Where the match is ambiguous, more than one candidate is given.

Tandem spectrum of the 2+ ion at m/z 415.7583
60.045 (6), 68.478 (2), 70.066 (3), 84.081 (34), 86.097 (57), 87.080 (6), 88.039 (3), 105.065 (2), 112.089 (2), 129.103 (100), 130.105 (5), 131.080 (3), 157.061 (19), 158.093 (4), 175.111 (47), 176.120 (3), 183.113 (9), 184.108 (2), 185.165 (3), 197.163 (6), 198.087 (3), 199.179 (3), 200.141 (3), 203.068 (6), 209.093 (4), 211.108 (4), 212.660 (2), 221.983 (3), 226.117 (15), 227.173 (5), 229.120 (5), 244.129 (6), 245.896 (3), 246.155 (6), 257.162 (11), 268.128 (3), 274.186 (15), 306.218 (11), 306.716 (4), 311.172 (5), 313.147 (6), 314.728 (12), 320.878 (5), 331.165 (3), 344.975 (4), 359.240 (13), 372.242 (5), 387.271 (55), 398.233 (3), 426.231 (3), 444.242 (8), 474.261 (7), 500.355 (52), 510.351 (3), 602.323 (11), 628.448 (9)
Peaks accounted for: a_1 = 60.045; imm. K-NH3 = 84.081; imm. L/I = 86.097; imm. D = 88.039; y_1-NH3 = 158.093; b_2 = 203.068; internal DK = 244.129; y_2-NH3 = 257.162; y_2 = 274.186; y_5-NH3++ = 306.218; b_3-H2O = 313.147; y_5++ = 314.728; b_3 = 331.165; y_6++ = 372.242; y_3 = 387.271; b_4-H2O = 426.231; b_4 = 444.242; y_4 = 500.355; y_5 = 628.448
Peptide: SDKLIVR
Estimated confidence: firm
Close rivals: n/a
Mods: none
Intensity explained: 48%
Bond coverage: 5 of 6
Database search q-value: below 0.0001
Source protein: Large ribosomal subunit protein uL2 (rplB, Q97SV2)
Protein positions: 266-272
Organism: Streptococcus pneumoniae
Order not fixed by the main ion series: V6-R7

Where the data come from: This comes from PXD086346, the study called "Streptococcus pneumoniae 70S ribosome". The sample analysed here came from Streptococcus pneumoniae TIGR4. The sample: strain: TIGR4; material: purified 70S ribosome; genotype: wild type; extract: in-gel trypsin digest, three gel slices. The proteins were cleaved with trypsin. Acquired on Q Exactive HF.